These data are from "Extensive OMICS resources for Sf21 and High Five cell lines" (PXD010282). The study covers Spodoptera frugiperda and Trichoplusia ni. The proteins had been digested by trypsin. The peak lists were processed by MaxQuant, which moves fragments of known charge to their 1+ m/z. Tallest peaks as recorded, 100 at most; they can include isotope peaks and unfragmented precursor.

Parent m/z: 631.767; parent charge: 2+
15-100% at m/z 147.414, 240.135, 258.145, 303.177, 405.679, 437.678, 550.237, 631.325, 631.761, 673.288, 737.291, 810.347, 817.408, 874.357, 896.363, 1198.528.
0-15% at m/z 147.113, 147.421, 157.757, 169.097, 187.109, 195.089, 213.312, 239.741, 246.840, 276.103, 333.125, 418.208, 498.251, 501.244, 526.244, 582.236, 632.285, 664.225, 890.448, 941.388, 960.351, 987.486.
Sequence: VSAMHGDM(ox)DQR
Certainty: 0.99
Modifications: oxidation on M8 | Monoisotopic mass: 1261.5180 Da | Backbone bonds with an ion: 7 of 10 | Measured neutral mass: 1261.519 Da
What each peak is:
- 303.177: y2
- 737.291: y6
- 673.288: y6-CH4SO
- 810.347: y7-CH4SO
- 874.357: y7
- 240.135: b3-H2O
- 405.679: y7-CH4SO^2
- 437.678: y7^2
- 258.145: b3
- 550.237: y10-CH4SO^2
- 896.363: b9-CH4SO
- 941.388: y8-CH4SO
- 582.236: y10^2
- 960.351: b9
- 498.251: a5
- 169.097: b2-H2O
- 526.244: b5
- 501.244: y4-CH4SO
- 187.109: b2
- 418.208: y3
- 195.089: int(HG)